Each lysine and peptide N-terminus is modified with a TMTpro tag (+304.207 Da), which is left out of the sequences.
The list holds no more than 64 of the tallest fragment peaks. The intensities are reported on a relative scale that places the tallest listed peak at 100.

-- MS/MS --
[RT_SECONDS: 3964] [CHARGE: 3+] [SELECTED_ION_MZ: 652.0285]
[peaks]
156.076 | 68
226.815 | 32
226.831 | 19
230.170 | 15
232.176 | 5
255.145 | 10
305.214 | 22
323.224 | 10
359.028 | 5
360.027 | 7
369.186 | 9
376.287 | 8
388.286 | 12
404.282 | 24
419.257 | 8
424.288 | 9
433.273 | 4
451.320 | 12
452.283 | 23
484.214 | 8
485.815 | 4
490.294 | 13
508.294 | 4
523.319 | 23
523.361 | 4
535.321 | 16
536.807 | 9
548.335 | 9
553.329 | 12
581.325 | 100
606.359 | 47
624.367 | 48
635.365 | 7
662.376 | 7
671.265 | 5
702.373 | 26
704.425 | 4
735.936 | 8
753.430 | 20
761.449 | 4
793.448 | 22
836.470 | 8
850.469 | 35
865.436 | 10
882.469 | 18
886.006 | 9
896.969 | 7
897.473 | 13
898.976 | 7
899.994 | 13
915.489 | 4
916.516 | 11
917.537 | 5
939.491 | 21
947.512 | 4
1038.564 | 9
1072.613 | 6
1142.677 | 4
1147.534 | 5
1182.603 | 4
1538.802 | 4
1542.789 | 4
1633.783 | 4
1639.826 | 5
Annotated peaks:
* 156.076 = y1
* 255.145 = y2
* 305.214 = intact tag
* 369.186 = y3
* 376.287 = a1
* 404.282 = b1
* 484.214 = y4
* 508.294 = y6++
* 535.321 = b2
* 536.807 = y7++
* 548.335 = KD internal
* 606.359 = b3
* 662.376 = KDN internal
* 704.425 = GVKD internal
* 735.936 = b8++
* 753.430 = b4
* 761.449 = VKDN internal
* 793.448 = b9++
* 850.469 = b10++
* 882.469 = b5
* 916.516 = y5
* 939.491 = b6
* 1038.564 = b7
* 1072.613 = y7
Leading candidate: VMAFEGVKDNVH
Match confidence: near certain
PTMs: only the fixed ones
Formula: C75[13C]14H142N18[15N]4O24S
Monoisotopic mass: 1953.0639 Da
Intensity explained: 44%
From protein: diphosphomevalonate decarboxylase (Bd1629, Q6MMJ9)
Position in protein: 315-326
Precursor neutral mass: 1953.064 Da
Order taken from the database: none

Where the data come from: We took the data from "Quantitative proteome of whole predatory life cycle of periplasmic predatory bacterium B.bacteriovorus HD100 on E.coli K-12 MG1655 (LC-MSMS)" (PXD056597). The biological source of the sample is Bdellovibrio bacteriovorus HD100. The sample: strain: HD100 and K-12 MG1655; material: cell pellet; genotype: wild type; medium: Ca/HEPES buffer. The digest was prepared with trypsin. Mass spectrometer: Orbitrap Fusion Lumos.